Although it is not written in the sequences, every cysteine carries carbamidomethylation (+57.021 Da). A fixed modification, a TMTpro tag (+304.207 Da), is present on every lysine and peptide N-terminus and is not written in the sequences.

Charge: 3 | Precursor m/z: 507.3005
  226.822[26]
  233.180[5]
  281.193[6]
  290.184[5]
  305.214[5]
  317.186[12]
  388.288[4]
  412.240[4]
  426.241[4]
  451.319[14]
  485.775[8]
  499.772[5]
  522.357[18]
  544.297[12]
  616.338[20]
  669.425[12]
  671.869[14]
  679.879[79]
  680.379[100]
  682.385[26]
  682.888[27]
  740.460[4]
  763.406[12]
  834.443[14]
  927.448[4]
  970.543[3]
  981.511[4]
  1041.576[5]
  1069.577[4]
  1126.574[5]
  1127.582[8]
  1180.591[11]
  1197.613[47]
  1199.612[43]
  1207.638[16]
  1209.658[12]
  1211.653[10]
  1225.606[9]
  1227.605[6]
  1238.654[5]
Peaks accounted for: y(1) at 451.32; y(2) at 522.36; y(3) at 669.43; y(4) at 740.46; b(3)(2+) at 317.19; b(5)(2+) at 426.24; b(6)(2+) at 499.77; b(7) at 1069.58; b(3)-NH3 at 616.34; b(4)-NH3 at 763.41; b(5)-NH3 at 834.44; b(6)-NH3 at 981.51; a(7) at 1041.58; intact tag at 305.21
Top hit: GRDFAFAK
Probability: 0.99
Monoisotopic mass: 1518.8804 Da
Precursor error: -0.5 ppm
Share of listed intensity explained: 21%
Bond coverage: 5 of 7
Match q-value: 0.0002
Neutral mass: 1518.880 Da
Residues whose order the peaks leave open: G1-D3

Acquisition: Cleaved with trypsin. Measurements were performed with Orbitrap Fusion Lumos as the instrument.